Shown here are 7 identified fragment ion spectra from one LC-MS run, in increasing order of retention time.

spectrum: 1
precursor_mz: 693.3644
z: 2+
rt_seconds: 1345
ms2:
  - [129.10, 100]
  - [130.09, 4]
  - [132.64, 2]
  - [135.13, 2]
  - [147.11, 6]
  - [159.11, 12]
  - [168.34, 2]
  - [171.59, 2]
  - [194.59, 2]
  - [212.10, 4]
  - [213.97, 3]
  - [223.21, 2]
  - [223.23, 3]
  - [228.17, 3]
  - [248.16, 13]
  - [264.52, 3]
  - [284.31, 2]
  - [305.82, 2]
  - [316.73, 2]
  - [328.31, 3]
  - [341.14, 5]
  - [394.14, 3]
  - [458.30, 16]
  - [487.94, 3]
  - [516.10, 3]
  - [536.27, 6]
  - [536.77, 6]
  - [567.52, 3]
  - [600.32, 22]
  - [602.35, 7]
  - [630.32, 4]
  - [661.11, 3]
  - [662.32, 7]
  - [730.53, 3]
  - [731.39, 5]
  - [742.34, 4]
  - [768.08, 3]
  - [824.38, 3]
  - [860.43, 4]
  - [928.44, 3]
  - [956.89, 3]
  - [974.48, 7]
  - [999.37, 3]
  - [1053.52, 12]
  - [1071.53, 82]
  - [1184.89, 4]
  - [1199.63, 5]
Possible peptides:
- SVKPNEEGSPLTK (99%)
Modifications: none | Calculated monoisotopic mass: 1384.7198 Da | Matched intensity: 81%
Peak annotations:
m/z 129.10: y1-H2O
m/z 1071.53: y10
m/z 600.32: y11++
m/z 458.30: y4
m/z 248.16: y2
m/z 159.11: a2
m/z 1053.52: y10-H2O
m/z 974.48: y9
m/z 602.35: y6
m/z 536.77: y10++ 13C
m/z 147.11: y1
m/z 536.27: y10++
m/z 731.39: y7
m/z 341.14: internal PNE
m/z 1199.63: y11
m/z 212.10: internal PN
m/z 130.09: y1-NH3
m/z 860.43: y8
m/z 824.38: b8-NH3
m/z 928.44: b9
m/z 228.17: internal VK

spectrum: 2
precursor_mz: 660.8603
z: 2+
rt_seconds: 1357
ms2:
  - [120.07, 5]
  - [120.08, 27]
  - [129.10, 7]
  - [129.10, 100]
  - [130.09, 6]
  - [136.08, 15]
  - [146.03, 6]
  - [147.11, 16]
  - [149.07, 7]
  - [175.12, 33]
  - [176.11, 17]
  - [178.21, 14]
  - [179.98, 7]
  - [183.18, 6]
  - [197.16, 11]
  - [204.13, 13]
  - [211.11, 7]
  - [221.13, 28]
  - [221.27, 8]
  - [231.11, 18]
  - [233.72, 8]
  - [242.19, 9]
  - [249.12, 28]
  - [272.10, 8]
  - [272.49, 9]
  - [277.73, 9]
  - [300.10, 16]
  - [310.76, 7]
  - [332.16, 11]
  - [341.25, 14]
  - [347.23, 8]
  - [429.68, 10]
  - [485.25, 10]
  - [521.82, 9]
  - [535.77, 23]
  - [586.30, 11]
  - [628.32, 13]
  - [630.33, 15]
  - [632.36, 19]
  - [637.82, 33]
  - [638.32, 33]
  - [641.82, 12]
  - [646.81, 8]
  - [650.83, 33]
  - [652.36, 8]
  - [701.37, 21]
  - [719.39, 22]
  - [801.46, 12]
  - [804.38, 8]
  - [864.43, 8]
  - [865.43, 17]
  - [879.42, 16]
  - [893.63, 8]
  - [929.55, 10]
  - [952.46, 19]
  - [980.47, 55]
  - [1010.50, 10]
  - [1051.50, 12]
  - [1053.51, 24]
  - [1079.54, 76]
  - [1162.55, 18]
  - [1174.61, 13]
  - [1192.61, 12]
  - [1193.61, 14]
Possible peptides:
- KIVTC(+57.02)SPSTTVK (99%)
Modifications: carbamidomethylation on C5 | Calculated monoisotopic mass: 1319.7119 Da | Matched intensity: 35%
Peak annotations:
m/z 129.10: y1-H2O
m/z 1079.54: y10
m/z 980.47: y9
m/z 719.39: y7
m/z 632.36: y6
m/z 147.11: y1
m/z 879.42: y8
m/z 341.25: b3
m/z 1193.61: y11 13C
m/z 1174.61: b11
m/z 1192.61: y11
m/z 242.19: b2
m/z 347.23: y3
m/z 130.09: y1-NH3

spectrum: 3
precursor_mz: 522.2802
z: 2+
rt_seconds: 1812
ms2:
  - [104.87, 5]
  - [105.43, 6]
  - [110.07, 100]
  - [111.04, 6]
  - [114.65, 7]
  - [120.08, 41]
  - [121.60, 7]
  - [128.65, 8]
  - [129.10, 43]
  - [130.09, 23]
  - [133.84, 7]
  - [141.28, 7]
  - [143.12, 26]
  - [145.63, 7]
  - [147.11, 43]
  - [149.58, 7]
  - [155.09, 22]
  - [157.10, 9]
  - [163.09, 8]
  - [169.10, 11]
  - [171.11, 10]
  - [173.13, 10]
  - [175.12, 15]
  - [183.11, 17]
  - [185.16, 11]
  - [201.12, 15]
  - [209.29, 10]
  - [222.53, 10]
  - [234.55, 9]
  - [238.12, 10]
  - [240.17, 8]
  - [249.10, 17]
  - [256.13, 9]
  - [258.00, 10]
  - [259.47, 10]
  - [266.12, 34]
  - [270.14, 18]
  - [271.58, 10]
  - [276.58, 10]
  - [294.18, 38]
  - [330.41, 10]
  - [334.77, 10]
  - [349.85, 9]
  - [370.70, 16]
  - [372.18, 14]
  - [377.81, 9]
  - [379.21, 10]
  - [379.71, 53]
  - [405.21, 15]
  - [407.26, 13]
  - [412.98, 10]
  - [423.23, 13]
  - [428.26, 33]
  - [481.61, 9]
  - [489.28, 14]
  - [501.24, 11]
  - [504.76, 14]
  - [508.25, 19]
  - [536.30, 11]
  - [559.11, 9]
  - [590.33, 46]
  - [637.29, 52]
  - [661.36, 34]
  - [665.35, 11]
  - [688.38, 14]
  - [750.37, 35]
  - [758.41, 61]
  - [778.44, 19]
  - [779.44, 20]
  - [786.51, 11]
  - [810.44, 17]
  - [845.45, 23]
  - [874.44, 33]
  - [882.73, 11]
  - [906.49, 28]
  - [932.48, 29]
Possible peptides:
- HQIEELFK (99%)
Modifications: none | Calculated monoisotopic mass: 1042.5447 Da | Matched intensity: 39%
Peak annotations:
m/z 110.07: immonium H
m/z 637.29: b5
m/z 147.11: y1
m/z 129.10: y1-H2O
m/z 120.08: immonium F
m/z 294.18: y2
m/z 750.37: b6
m/z 266.12: b2
m/z 906.49: y7
m/z 130.09: y1-NH3
m/z 778.44: y6
m/z 508.25: b4
m/z 249.10: b2-NH3
m/z 372.18: internal IEE
m/z 407.26: y3
m/z 536.30: y4
m/z 665.35: y5
m/z 379.21: b3

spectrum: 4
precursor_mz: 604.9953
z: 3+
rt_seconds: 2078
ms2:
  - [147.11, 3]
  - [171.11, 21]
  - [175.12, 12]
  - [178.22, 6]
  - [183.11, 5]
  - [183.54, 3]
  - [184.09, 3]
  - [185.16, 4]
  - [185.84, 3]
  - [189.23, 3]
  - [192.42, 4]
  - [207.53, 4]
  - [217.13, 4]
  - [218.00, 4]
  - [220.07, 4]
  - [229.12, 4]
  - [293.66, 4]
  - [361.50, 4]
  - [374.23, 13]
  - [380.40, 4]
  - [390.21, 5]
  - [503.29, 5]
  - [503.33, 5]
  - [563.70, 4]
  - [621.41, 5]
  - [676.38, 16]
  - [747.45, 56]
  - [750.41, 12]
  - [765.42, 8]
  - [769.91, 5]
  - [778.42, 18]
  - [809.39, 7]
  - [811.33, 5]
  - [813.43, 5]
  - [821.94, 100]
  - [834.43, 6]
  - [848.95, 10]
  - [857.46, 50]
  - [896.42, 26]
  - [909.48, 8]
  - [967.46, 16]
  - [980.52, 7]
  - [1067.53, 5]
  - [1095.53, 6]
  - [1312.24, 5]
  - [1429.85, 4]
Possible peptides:
- VASGFGYRIDPFTKVR (90%)
Modifications: none | Calculated monoisotopic mass: 1811.9683 Da | Matched intensity: 61%
Peak annotations:
m/z 821.94: y14++
m/z 747.45: y6
m/z 857.46: y15++
m/z 171.11: b2
m/z 778.42: y13++
m/z 676.38: y11++
m/z 374.23: y6++
m/z 175.12: y1
m/z 848.95: y15-NH3++
m/z 503.33: y4
m/z 813.43: y14-NH3++
m/z 769.91: y13-NH3++
Further peaks fit a co-eluting peptide: LDAGSYVLNTR (2+), giving b2 229.12, y3 390.21, y4 503.29, y6 765.42, y8 909.48, y9 980.52

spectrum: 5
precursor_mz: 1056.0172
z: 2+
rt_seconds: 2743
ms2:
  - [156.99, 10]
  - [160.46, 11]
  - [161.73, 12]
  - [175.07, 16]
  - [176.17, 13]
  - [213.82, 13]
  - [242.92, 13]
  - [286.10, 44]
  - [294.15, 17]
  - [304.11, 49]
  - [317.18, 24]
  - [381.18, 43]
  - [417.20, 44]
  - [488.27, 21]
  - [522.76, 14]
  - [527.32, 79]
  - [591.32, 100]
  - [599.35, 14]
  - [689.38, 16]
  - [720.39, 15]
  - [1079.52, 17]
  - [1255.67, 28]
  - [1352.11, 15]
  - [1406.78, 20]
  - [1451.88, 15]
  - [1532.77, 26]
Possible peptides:
- SSELVEFLQNNTSAPLSM(+15.99)K (90%)
Modifications: oxidation on M18 | Calculated monoisotopic mass: 2110.0252 Da | Matched intensity: 61%
Peak annotations:
m/z 591.32: y5
m/z 527.32: y5-CH4SO
m/z 304.11: b3
m/z 286.10: b3-H2O
m/z 417.20: b4
m/z 381.18: y3
m/z 317.18: y3-CH4SO
m/z 294.15: y2
m/z 175.07: b2

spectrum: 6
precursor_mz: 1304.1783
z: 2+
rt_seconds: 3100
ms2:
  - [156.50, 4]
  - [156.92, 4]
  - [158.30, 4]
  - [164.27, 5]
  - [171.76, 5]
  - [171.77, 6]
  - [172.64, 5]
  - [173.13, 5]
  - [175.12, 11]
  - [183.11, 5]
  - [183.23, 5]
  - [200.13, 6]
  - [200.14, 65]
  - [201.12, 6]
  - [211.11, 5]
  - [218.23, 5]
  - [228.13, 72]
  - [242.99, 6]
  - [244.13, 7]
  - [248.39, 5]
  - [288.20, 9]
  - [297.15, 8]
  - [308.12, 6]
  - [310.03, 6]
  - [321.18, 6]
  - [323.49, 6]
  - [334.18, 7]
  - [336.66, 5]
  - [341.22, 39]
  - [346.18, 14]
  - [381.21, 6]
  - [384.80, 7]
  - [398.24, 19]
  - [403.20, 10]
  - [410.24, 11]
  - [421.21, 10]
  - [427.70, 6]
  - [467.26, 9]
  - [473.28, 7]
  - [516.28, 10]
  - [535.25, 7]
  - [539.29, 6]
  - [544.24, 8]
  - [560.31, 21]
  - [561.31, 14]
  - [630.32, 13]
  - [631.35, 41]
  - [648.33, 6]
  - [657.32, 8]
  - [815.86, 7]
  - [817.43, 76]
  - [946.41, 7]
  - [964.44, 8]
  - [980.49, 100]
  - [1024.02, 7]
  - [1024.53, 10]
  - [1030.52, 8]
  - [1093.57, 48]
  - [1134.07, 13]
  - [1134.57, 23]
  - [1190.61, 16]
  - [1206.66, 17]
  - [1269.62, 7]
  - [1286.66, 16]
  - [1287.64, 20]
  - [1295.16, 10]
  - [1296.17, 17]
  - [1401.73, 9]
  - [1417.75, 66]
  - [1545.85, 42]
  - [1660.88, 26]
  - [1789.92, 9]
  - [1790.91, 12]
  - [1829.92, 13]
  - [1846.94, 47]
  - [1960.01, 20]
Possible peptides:
- NLIGYSIGEDKNPLLYWASANLR (98%)
Modifications: none | Calculated monoisotopic mass: 2606.3493 Da | Matched intensity: 76%
Peak annotations:
m/z 980.49: y8
m/z 817.43: y7
m/z 228.13: b2
m/z 1417.75: y12
m/z 200.14: a2
m/z 1093.57: y9
m/z 1846.94: y16
m/z 1545.85: y13
m/z 631.35: y6
m/z 341.22: b3
m/z 1660.88: y14
m/z 1134.57: y20++ 13C
m/z 560.31: y5
m/z 1960.01: y17
m/z 398.24: b4
m/z 1206.66: y10
m/z 1190.61: b11
m/z 561.31: b5
m/z 630.32: b6-H2O
m/z 1134.07: y20++
m/z 1829.92: y16-NH3
m/z 1790.91: b16
m/z 175.12: y1
m/z 421.21: internal IGYS
m/z 1024.53: b18++
m/z 1295.16: precursor-H2O++
m/z 1789.92: y15
m/z 288.20: y2
m/z 473.28: y4
m/z 1024.02: y18++
m/z 334.18: internal IGY
m/z 244.13: internal DK
m/z 308.12: internal GYS
m/z 381.21: b4-NH3
m/z 648.33: b6
m/z 201.12: internal SI
m/z 211.11: b2-NH3
m/z 183.11: internal SI-H2O
m/z 173.13: internal SI-CO

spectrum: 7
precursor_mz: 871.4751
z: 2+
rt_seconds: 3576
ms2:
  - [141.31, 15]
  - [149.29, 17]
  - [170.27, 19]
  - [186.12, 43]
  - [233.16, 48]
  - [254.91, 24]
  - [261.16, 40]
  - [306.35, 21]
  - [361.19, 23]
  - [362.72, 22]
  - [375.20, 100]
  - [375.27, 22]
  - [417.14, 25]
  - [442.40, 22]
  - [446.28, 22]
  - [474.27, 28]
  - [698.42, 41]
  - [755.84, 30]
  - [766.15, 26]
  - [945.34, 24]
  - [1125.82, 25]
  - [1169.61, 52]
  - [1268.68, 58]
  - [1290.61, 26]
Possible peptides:
- LFNVVGDAIDGLGNLPK (90%)
Modifications: none | Calculated monoisotopic mass: 1740.9410 Da | Matched intensity: 53%
Peak annotations:
m/z 375.20: b3
m/z 1268.68: y13
m/z 1169.61: y12
m/z 233.16: a2
m/z 698.42: y7
m/z 261.16: b2
m/z 474.27: b4
m/z 361.19: internal FNV
m/z 446.28: a4

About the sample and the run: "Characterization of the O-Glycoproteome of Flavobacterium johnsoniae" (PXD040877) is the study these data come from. Organism of origin: Flavobacterium johnsoniae UW101. Sample details: strain: UW101; extract: SDS-PAGE gel bands, trypsin digest. Digested with trypsin. Source instrument: Orbitrap Fusion Lumos.